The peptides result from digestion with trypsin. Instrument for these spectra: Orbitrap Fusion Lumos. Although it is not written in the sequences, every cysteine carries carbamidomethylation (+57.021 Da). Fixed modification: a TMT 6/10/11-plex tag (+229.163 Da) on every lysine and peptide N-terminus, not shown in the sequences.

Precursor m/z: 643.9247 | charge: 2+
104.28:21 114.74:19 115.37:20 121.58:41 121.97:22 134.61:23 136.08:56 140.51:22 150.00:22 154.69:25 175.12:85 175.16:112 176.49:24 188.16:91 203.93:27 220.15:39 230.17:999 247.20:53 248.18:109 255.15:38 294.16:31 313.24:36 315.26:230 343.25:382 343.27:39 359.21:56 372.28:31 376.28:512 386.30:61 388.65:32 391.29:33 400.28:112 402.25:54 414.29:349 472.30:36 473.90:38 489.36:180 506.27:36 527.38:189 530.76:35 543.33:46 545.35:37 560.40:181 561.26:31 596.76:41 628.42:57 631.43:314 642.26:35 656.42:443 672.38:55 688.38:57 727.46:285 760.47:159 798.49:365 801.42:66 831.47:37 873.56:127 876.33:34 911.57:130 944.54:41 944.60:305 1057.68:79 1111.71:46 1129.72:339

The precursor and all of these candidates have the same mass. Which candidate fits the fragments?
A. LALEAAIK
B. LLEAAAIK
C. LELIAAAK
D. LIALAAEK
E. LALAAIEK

A

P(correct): 0.99
What each peak is: 376.28 y1+, 489.36 y2+, 560.40 y3+, 631.43 y4+, 760.47 y5+, 873.56 y6+, 944.60 y7+, 343.25 b1+, 414.29 b2+, 527.38 b3+, 656.42 b4+, 727.46 b5+, 798.49 b6+, 911.57 b7+, 315.26 a1+, 386.30 a2+, 628.42 a4+, 230.17 cleaved tag